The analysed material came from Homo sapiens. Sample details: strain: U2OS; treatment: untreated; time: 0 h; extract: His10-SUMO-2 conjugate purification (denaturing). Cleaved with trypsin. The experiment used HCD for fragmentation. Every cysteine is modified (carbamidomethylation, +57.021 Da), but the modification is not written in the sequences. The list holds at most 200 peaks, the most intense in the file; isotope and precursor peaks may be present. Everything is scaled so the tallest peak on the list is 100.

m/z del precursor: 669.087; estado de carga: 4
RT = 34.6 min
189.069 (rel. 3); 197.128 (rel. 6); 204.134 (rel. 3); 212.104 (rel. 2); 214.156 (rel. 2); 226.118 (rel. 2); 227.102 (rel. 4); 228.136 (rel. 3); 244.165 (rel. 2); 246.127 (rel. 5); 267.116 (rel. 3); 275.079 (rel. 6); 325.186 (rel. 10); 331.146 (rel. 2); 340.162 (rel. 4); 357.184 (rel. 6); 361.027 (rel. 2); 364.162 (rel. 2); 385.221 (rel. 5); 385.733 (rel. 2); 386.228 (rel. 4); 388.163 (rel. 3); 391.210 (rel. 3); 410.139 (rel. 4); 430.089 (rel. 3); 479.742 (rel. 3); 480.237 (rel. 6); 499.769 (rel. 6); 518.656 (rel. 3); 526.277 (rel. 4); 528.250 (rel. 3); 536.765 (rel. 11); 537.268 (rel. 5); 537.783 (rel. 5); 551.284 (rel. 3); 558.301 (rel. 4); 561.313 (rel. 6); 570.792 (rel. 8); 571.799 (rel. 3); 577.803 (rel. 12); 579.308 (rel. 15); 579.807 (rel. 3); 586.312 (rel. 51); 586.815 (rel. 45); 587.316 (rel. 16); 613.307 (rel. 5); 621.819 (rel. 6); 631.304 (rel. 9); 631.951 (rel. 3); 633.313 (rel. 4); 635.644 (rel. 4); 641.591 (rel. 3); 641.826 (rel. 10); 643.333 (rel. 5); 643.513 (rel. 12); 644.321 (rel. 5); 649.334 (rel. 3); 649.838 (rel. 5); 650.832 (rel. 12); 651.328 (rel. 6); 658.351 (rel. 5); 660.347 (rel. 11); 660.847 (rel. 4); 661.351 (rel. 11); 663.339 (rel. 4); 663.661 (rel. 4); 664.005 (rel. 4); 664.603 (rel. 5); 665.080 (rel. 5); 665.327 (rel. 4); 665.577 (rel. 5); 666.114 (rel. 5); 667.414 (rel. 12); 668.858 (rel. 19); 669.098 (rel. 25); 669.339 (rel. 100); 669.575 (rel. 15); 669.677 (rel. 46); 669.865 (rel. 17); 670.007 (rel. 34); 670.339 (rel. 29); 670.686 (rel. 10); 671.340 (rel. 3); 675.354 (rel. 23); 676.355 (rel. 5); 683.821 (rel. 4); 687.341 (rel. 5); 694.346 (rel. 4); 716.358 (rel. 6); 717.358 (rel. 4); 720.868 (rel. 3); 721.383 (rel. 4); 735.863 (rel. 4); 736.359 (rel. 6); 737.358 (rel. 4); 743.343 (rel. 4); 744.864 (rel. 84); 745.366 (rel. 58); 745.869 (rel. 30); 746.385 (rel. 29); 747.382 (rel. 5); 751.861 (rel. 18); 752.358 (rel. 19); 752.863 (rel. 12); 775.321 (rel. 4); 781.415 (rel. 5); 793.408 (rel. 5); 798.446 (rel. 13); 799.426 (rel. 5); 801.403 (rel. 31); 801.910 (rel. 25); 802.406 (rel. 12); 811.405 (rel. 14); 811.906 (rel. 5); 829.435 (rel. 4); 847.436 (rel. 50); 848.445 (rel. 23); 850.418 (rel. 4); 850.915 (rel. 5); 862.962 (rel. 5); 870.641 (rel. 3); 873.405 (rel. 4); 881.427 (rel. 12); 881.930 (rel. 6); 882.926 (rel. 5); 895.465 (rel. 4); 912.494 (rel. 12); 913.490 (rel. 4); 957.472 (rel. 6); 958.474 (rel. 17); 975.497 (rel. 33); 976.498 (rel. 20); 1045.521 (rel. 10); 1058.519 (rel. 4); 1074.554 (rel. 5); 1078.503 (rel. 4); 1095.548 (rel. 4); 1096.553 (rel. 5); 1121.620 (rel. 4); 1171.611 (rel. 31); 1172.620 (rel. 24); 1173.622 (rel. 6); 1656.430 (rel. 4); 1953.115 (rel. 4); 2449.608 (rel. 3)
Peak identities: 204.134 (y2 +GK) | 561.313 (y5 +SRN) | 675.354 (y6 +N) | 746.385 (y7 +A) | 847.436 (y8 +T) | 975.497 (y9 +Q) | 1074.554 (y10 +V) | 537.783 (y10++) | 1171.611 (y11 +P) | 586.312 (y11++) | 391.210 (y11+++) | 650.832 (y12++ +E) | 716.358 (y13++ +M) | 744.864 (y14++ +G) | 801.403 (y15++ +L) | 881.427 (y16++ +C) | 663.661 (y18+++ +LN) | 357.184 (b3 +KNN) | 798.446 (b7) | 912.494 (b8 +N) | 536.765 (b9++ +C) | 621.819 (b11++ +LG) | 687.341 (b12++ +M) | 751.861 (b13++ +E) | 829.435 (y8-H2O) | 957.472 (y9-H2O) | 958.474 (y9-NH3) | 479.742 (y9-NH3++) | 577.803 (y11-NH3++) | 641.826 (y12-H2O++) | 735.863 (y14-H2O++) | 736.359 (y14-NH3++) | 226.118 (b2-NH3) | 340.162 (b3-NH3) | 781.415 (b7-NH3) | 895.465 (b8-NH3) | 528.250 (b9-NH3++) | 613.307 (b11-NH3++) | 743.343 (b13-NH3++) | 189.069 (internal-GM) | 197.128 (internal-PV) | 227.102 (internal-EP) | 228.136 (internal-LN) | 275.079 (internal-NC) | 325.186 (internal-PVQ) | 331.146 (internal-CLG) | 388.163 (internal-LNC) | 537.268 (b9++ isotope) | 586.815 (y11++ isotope) | 587.316 (y11++ 2nd isotope) | 651.328 (y12++ isotope) | 676.355 (y6 isotope) | 745.366 (y14++ isotope) | 745.869 (y14++ 2nd isotope) | 747.382 (y7 isotope) | 752.358 (b13++ isotope) | 752.863 (b13++ 2nd isotope) | 801.910 (y15++ isotope) | 802.406 (y15++ 2nd isotope) | 848.445 (y8 isotope) | 881.930 (y16++ isotope) | 913.490 (b8 isotope) | 976.498 (y9 isotope) | 1172.620 (y11 isotope) | 1173.622 (y11 2nd isotope)
Proposed sequence: KNNKAELNCLGMEPVQTANSRNGK
Confidence in the match: 99%
Modifications: only the fixed ones
Intensity explained: 58%
Cleavages seen: 16 of 23
Neutral mass: 2672.319 Da
Residues the ladder does not order: K1-N3, K4-E6, S20-N22, G23-K24